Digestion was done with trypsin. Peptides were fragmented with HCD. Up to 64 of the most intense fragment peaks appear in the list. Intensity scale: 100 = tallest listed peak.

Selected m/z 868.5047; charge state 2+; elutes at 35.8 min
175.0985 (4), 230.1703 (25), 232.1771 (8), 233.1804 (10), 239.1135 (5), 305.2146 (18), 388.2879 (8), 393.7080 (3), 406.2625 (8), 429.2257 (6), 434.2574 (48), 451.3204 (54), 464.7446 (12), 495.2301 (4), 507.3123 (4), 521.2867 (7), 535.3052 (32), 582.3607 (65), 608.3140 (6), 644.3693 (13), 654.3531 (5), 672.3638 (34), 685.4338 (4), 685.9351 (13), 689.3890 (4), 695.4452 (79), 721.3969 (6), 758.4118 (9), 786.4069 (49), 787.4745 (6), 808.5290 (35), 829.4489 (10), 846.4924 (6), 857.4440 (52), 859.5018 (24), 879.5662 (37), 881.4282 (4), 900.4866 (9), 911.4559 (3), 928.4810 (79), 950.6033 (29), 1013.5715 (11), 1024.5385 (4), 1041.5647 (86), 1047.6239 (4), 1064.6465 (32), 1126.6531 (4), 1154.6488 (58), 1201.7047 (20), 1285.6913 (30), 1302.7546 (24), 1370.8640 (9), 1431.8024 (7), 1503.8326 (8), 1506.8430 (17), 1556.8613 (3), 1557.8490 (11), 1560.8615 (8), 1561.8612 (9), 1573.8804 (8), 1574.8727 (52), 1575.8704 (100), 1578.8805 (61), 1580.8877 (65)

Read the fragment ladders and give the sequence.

The 2+ precursor ion, m/z 868.5047, has neutral mass 1734.995 Da.

Series: y; read from: C-terminus; start: water plus a proton (19.018):
y1 451.3204: +432.3026 = K(+304.21)
y2 582.3607: +131.0403 = M
y3 695.4452: +113.0845 = L/I
y4 808.5290: +113.0838 = L/I
y5 879.5662: +71.0372 = A
y6 950.6033: +71.0371 = A
y7 1064.6465: +114.0432 = N
y8 1201.7047: +137.0582 = H
y9 1302.7546: +101.0499 = T
Spacing between the final y ion and MH+: 433.25 = E with the terminal +304.21

b series, read from the N-terminus, starting from a proton (1.007):
b1 434.2574: +433.2501 = E with the terminal +304.21
b2 535.3052: +101.0478 = T
b3 672.3638: +137.0586 = H
b4 786.4069: +114.0431 = N
b5 857.4440: +71.0371 = A
b6 928.4810: +71.0370 = A
b7 1041.5647: +113.0837 = L/I
b8 1154.6488: +113.0841 = L/I
b9 1285.6913: +131.0425 = M
The whole peptide (MH+ - H2O) lies 432.30 above the last b ion, matching K(+304.21)

The assignment is (tmtpro)-ETHNAAIIMK(tmtpro), and calculation gives its mass as 1734.995 Da. Note that the steps do not separate L from I.

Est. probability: 99%
What each peak is: 239.1135 -> int. TH | 305.2146 -> intact tag | 406.2625 -> a1 | 429.2257 -> b5²⁺ | 434.2574 -> b1 | 451.3204 -> y1 | 464.7446 -> b6²⁺ | 507.3123 -> a2 | 521.2867 -> b7²⁺ | 535.3052 -> b2 | 582.3607 -> y2 | 644.3693 -> a3 | 654.3531 -> b3-H2O | 672.3638 -> b3 | 695.4452 -> y3 | 758.4118 -> a4 | 786.4069 -> b4 | 808.5290 -> y4 | 829.4489 -> a5 | 857.4440 -> b5 | 859.5018 -> p-H2O²⁺ | 879.5662 -> y5 | 900.4866 -> a6 | 911.4559 -> b6-NH3 | 928.4810 -> b6 | 950.6033 -> y6 | 1013.5715 -> a7 | 1024.5385 -> b7-NH3 | 1041.5647 -> b7 | 1047.6239 -> y7-NH3 | 1064.6465 -> y7 | 1126.6531 -> a8 | 1154.6488 -> b8 | 1201.7047 -> y8 | 1285.6913 -> b9 | 1302.7546 -> y9